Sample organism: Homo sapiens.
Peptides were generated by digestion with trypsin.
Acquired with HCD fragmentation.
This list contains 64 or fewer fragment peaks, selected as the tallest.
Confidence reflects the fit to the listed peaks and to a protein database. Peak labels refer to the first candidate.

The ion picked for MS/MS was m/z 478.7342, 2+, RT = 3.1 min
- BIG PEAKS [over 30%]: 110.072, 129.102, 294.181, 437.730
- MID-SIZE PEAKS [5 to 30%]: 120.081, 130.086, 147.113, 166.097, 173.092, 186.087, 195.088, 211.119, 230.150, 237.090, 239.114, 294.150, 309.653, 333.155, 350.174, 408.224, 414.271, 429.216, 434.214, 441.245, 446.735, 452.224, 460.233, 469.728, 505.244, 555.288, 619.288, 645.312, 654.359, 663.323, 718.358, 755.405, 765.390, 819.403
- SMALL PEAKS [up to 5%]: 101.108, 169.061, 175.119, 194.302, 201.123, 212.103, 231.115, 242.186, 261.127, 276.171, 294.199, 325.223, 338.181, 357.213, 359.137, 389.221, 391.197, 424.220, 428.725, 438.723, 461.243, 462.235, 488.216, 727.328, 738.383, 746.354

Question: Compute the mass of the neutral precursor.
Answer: The m/z less the proton mass (1.00728), all multiplied by 2, is 955.454 Da.

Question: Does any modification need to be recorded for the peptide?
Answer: Yes, it carries oxidation on M7.

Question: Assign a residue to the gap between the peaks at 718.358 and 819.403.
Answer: That is a gap of 101.045, so it matches threonine (T) (residue mass 101.048).

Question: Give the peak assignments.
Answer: 101.108 -> immonium K, 110.072 -> immonium H, 129.102 -> y1-H2O, 130.086 -> y1-NH3, 147.113 -> y1, 211.119 -> a2, 230.150 -> y2-CH4SO, 239.114 -> b2, 294.150 -> y2, 338.181 -> b3, 359.137 -> internal-PNM(+15.99), 434.214 -> b4-H2O, 441.245 -> y4-CH4SO, 446.735 -> parent-CH4SO++, 452.224 -> b4, 469.728 -> parent-H2O++, 488.216 -> y4-NH3, 505.244 -> y4, 555.288 -> y5-CH4SO, 619.288 -> y5, 645.312 -> b6-H2O, 654.359 -> y6-CH4SO, 663.323 -> b6, 718.358 -> y6, 746.354 -> b7-CH4SO, 755.405 -> y7-CH4SO, 819.403 -> y7

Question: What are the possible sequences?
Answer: HTVNPNM(+15.99)K
Confidence: 0.99
Not ruled out: n/a